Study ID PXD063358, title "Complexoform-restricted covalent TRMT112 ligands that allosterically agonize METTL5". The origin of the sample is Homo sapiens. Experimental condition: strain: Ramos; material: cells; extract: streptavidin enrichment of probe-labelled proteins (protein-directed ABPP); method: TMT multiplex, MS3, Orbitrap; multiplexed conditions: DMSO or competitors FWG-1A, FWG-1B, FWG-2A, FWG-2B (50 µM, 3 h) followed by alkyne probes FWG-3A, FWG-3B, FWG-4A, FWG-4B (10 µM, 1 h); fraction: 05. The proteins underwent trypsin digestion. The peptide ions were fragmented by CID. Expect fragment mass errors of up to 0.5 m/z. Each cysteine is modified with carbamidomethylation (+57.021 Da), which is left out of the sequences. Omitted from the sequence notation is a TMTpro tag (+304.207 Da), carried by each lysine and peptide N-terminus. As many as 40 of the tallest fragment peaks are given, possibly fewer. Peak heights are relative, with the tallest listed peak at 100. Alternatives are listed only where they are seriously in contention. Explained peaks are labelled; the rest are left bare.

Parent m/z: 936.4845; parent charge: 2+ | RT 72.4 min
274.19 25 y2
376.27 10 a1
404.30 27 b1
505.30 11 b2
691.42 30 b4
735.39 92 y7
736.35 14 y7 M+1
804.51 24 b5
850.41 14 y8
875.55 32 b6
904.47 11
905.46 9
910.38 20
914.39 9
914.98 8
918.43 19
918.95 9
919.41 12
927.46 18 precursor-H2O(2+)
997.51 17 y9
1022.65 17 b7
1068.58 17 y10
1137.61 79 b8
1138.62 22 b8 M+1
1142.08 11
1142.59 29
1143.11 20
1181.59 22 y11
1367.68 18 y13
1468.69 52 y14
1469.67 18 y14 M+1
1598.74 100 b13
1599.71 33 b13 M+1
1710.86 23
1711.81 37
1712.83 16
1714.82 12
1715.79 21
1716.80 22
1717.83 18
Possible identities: {"VTGELAFDTSSADVR": "99%"}
Modified residues: only the fixed ones
Formula: C74[13C]7H131N19[15N]2O29
Error: -2.8 ppm
Bonds covered: 8 of 14
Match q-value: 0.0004
Protein's organism: Homo sapiens
Precursor neutral mass: 1870.954 Da
Order taken from the database: G3-E4, T9-D13, V14-R15